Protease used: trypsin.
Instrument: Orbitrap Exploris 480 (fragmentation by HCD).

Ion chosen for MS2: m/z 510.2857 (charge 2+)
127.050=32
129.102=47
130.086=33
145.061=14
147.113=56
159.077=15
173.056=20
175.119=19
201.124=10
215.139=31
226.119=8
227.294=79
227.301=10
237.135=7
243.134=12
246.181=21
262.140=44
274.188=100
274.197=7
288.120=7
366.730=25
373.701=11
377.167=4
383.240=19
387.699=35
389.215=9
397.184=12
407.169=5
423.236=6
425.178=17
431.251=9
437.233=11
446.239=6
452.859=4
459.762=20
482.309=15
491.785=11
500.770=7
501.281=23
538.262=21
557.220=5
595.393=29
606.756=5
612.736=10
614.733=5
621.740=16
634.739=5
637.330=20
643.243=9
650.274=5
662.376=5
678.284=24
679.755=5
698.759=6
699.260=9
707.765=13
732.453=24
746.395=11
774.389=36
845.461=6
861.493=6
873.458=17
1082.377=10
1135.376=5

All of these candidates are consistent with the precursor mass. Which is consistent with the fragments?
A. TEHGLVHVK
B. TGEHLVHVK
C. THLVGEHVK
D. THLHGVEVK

Option: B; peptide: TGEHLVHVK.

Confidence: very high
Fragment ions:
129.102,y(1)-H2O
130.086,y(1)-NH3
147.113,y(1)
159.077,b(2)
237.135,int VH
246.181,y(2)
288.120,b(3)
366.730,y(6)²⁺
383.240,y(3)
387.699,b(7)²⁺
397.184,a(4)
407.169,b(4)-H2O
425.178,b(4)
431.251,y(7)²⁺
437.233,b(8)²⁺
459.762,y(8)²⁺
482.309,y(4)
501.281,precursor-H2O²⁺
538.262,b(5)
595.393,y(5)
637.330,b(6)
732.453,y(6)
746.395,a(7)
774.389,b(7)
845.461,a(8)
861.493,y(7)
873.458,b(8)